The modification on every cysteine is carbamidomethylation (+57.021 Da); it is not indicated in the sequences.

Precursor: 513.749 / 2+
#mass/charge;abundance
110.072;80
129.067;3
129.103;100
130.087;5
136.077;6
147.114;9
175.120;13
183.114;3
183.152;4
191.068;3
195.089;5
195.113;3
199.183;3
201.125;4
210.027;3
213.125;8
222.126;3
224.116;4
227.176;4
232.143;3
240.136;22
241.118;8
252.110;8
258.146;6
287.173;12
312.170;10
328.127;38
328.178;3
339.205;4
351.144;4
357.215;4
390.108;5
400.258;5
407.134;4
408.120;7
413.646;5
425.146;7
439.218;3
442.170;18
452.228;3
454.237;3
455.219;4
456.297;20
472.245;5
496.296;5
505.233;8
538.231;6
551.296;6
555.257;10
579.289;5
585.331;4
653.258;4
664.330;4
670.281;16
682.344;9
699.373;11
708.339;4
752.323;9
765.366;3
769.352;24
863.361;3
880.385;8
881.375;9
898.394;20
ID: KEVDINHGD [0.99]
Elemental formula: C42H67N13O17
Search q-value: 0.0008
Organism: Bombyx mori
Neutral mass: 1025.483 Da
What each peak is:
immonium H	110.072
y2	191.068
HG internal	195.089
NH-28 internal	224.116
b2-18	240.136
b2-17	241.118
NH internal	252.110
b2	258.146
y3	328.127
b3-18	339.205
b3	357.215
y4-17	425.146
y4	442.170
b4-18	454.237
b4-17	455.219
b4	472.245
precursor-17^2	505.233
y5-17	538.231
y5	555.257
b5	585.331
y6-17	653.258
y6	670.281
b6-17	682.344
b6	699.373
y7-17	752.323
y7	769.352
y8-18	880.385
y8-17	881.375
y8	898.394

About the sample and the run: This sample is of Bombyx mori origin. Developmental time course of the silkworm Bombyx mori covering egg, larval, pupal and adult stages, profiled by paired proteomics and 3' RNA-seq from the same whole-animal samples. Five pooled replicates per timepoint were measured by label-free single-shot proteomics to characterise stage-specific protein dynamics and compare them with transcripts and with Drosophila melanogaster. Conditions of this sample: material: whole animal; time: egg, freshly laid (white); stage: egg. Digestion was done with trypsin. Spectra from Orbitrap Exploris 480, fragmentation method HCD.